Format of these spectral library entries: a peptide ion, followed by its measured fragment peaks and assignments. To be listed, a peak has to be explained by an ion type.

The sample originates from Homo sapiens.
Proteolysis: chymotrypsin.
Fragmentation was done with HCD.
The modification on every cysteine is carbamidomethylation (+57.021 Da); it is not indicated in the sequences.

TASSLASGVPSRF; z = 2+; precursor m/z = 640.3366
* 120.081 / 6 Imm-F
* 145.098 / 17 a2
* 157.061 / 2 int SS-H2O
* 159.077 / 2 int AS
* 166.087 / 5 y1
* 173.092 / 23 b2
* 173.129 / 5 int SL-CO
* 175.072 / 1 int SS
* 201.124 / 4 int SL
* 242.114 / 4 b3-H2O
* 244.130 / 2 int SGV
* 260.125 / 6 b3
* 270.146 / 7 int SSL-H2O
* 272.161 / 1 int SLA
* 284.161 / 2 int VPS
* 288.156 / 4 int SSL
* 329.147 / 14 b4-H2O
* 341.183 / 3 int SGVP
* 347.157 / 4 b4
* 359.193 / 3 int ASSL
* 409.221 / 2 y3
* 432.247 / 6 a5
* 442.231 / 11 b5-H2O
* 460.242 / 4 b5
* 489.247 / 7 y4-NH3
* 503.284 / 1 a6
* 506.274 / 71 y4
* 513.268 / 9 b6-H2O
* 531.279 / 3 b6
* 545.290 / 2 y11-H2O++
* 600.301 / 1 b7-H2O
* 605.342 / 10 y5
* 631.332 / 3 prec-H2O++
* 657.322 / 3 b8-H2O
* 662.364 / 43 y6
* 675.333 / 2 b8
* 731.385 / 2 y7-H2O
* 749.396 / 81 y7
* 756.391 / 3 b9-H2O
* 774.401 / 2 b9
* 802.423 / 5 y8-H2O
* 820.433 / 100 y8
* 933.517 / 20 y9
* 1002.540 / 1 y10-H2O
* 1020.550 / 17 y10
* 1089.571 / 2 y11-H2O
* 1107.582 / 26 y11
Certainty: almost certain

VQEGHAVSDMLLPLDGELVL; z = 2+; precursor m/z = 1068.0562
* 213.160 / 3 y2-H2O
* 231.171 / 2 y2
* 300.156 / 4 int GEL
* 302.099 / 4 int DGE
* 326.172 / 16 int PLD
* 357.178 / 2 b3
* 383.193 / 5 int PLDG
* 399.225 / 3 int GELV
* 415.184 / 6 int LDGE
* 512.236 / 37 int PLDGE
* 551.258 / 3 b5
* 584.279 / 3 b11++
* 622.295 / 7 b6
* 625.321 / 28 int PLDGEL
* 640.821 / 3 b12++
* 641.324 / 3 b12++ M+1
* 721.364 / 9 b7
* 808.396 / 2 b8
* 837.472 / 3 y8-H2O
* 855.484 / 26 y8
* 896.434 / 7 b17++
* 923.423 / 5 b9
* 968.568 / 3 y9
* 1054.465 / 9 b10
* 1139.553 / 3 a11
* 1140.559 / 4 a11 M+1
* 1167.548 / 34 b11
* 1252.635 / 6 a12
* 1262.620 / 4 b12-H2O
* 1263.622 / 4 b12-H2O M+1
* 1280.632 / 100 b12
* 1473.749 / 2 b14-NH3
* 1474.758 / 3 b14-NH3 M+1
* 1490.770 / 3 b14
* 1791.856 / 3 b17
Certainty: almost certain

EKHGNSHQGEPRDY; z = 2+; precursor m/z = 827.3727
* 195.088 / 2 int HG
* 202.083 / 1 int NS
* 240.135 / 9 b2-H2O
* 254.162 / 1 int PR
* 258.146 / 2 b2
* 259.105 / 1 int GNS
* 309.132 / 2 int HGN
* 377.195 / 10 b3-H2O
* 395.205 / 6 b3
* 396.164 / 1 int HGNS
* 434.217 / 2 b4-H2O
* 452.227 / 3 b4
* 533.237 / 3 y4-NH3
* 548.260 / 2 b5-H2O
* 550.264 / 58 y4
* 566.270 / 4 b5
* 630.276 / 6 y11++
* 635.292 / 3 b6-H2O
* 653.303 / 3 b6
* 670.319 / 2 b12-H2O++
* 689.801 / 5 y12-H2O++
* 690.296 / 7 y12-NH3++
* 698.806 / 88 y12++
* 727.833 / 6 b13-H2O++
* 728.330 / 6 b13-NH3++
* 736.329 / 19 y6
* 754.342 / 2 y13-NH3++
* 762.367 / 1 a7
* 762.854 / 14 y13++
* 772.352 / 5 b7-H2O
* 790.362 / 6 b7
* 818.370 / 100 prec-H2O++
* 846.378 / 1 y7-H2O
* 864.388 / 14 y7
* 900.410 / 4 b8-H2O
* 918.421 / 7 b8
* 975.443 / 3 b9
* 1001.447 / 11 y8
* 1076.491 / 1 a10
* 1086.475 / 10 b10-H2O
* 1088.478 / 12 y9
* 1104.485 / 26 b10
* 1185.499 / 1 y10-NH3
* 1202.523 / 8 y10
* 1242.522 / 2 y11-NH3
* 1259.544 / 37 y11
* 1396.604 / 8 y12
Certainty: almost certain

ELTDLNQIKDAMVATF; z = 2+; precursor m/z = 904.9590
* 145.098 / 12 int AT-CO
* 166.087 / 68 y1
* 173.092 / 44 int AT
* 215.139 / 35 a2
* 217.082 / 11 int TD
* 225.124 / 9 b2-H2O
* 228.135 / 21 int LN
* 243.135 / 26 b2
* 249.124 / 15 y2-H2O
* 267.135 / 100 y2
* 272.161 / 10 int VAT
* 320.161 / 32 y3-H2O
* 326.172 / 22 b3-H2O
* 330.167 / 10 int LTD
* 338.172 / 14 y3
* 356.194 / 9 int LNQ
* 419.230 / 15 y4-H2O
* 441.200 / 37 b4-H2O
* 446.208 / 10 int KDAM
* 459.210 / 16 b4
* 554.284 / 17 b5-H2O
* 572.295 / 15 b5
* 585.805 / 29 b10++
* 612.319 / 9 b11-H2O++
* 621.324 / 36 b11++
* 668.326 / 12 b6-H2O
* 686.340 / 12 b6
* 796.386 / 27 b7-H2O
* 797.375 / 15 b7-NH3
* 814.396 / 31 b7
* 882.445 / 21 y8
* 909.470 / 27 b8-H2O
* 910.461 / 18 b8-NH3
* 927.480 / 37 b8
* 1152.591 / 13 b10-H2O
* 1170.602 / 20 b10
* 1223.630 / 18 b11-H2O
* 1237.629 / 10 y11
* 1241.641 / 53 b11
* 1354.671 / 14 b12-H2O
* 1372.680 / 55 b12
* 1471.749 / 18 b13
* 1542.785 / 11 b14
Certainty: almost certain